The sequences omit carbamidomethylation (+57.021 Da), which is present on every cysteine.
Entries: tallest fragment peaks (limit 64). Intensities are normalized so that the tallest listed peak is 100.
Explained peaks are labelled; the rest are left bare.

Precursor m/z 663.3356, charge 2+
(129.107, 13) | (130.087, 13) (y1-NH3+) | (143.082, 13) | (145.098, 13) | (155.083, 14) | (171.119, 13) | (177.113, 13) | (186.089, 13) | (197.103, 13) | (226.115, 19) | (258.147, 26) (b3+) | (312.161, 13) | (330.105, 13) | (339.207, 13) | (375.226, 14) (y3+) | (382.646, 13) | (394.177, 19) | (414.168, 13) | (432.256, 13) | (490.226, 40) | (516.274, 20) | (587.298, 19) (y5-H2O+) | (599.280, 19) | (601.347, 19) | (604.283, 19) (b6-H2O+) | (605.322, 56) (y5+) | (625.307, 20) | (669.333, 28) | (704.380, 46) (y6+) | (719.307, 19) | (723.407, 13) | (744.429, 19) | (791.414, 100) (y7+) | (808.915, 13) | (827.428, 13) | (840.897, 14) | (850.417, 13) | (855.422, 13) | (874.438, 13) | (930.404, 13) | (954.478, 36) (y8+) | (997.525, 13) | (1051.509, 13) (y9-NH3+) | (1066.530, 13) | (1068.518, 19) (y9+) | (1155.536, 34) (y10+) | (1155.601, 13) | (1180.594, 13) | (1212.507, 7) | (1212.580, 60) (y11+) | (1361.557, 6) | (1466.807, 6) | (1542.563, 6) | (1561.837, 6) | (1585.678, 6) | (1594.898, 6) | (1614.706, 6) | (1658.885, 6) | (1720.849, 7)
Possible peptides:
#1 IGSNYSVETVEK | very high
Mods: none; Molecular formula: C57H92N14O22; Calculated monoisotopic mass: 1324.6511 Da; Matched intensity: 42%; Bond coverage: 8 of 11; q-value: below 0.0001; Protein: Sulfide:quinone oxidoreductase, mitochondrial (LOC109109435, A0A8C1NLJ8); Protein positions: 193-204; Measured neutral mass: 1324.657 Da

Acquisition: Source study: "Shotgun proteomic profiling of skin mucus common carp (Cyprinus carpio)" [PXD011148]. This sample is of Cyprinus carpio origin. The sample: material: skin mucus; treatment: non-exposed control; group: non-exposed control. The proteins had been digested by trypsin. The measurements were made on TripleTOF 5600.